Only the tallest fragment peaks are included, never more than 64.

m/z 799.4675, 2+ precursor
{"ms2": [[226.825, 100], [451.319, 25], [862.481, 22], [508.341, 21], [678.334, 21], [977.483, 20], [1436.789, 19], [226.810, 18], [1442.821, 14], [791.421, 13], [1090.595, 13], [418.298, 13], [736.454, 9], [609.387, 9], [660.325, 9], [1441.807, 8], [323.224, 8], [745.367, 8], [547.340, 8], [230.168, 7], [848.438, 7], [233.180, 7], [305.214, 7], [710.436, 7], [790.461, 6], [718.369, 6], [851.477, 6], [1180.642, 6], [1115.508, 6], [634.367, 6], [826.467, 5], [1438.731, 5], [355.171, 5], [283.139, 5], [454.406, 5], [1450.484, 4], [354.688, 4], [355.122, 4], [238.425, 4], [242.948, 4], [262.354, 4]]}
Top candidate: (+304.21)-LESLDLDGK(+304.21)
Estimated confidence: confident, 99%
Mods: a TMTpro tag on the N-terminus and a TMTpro tag on K9; Chemical formula: C58[13C]14H122N12[15N]4O23; Backbone bonds with an ion: 7 of 8; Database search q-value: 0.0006; Measured neutral mass: 1596.920 Da; Order taken from the database: L6-D7
Fragment annotation: y1 451.32, b5 862.48, y2 508.34, b7 1090.60, b1 418.30, y4 736.45, b2 547.34, intact tag 305.21, prec-H2O²⁺ 790.46, y5 851.48, y8 1180.64, b3 634.37

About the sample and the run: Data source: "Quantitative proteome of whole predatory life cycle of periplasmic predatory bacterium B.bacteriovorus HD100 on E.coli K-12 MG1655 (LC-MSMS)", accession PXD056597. Sample: Bdellovibrio bacteriovorus HD100. Sample details: strain: HD100 and K-12 MG1655; material: cell pellet; genotype: wild type; medium: Ca/HEPES buffer. Enzyme: trypsin. Run on Orbitrap Fusion Lumos.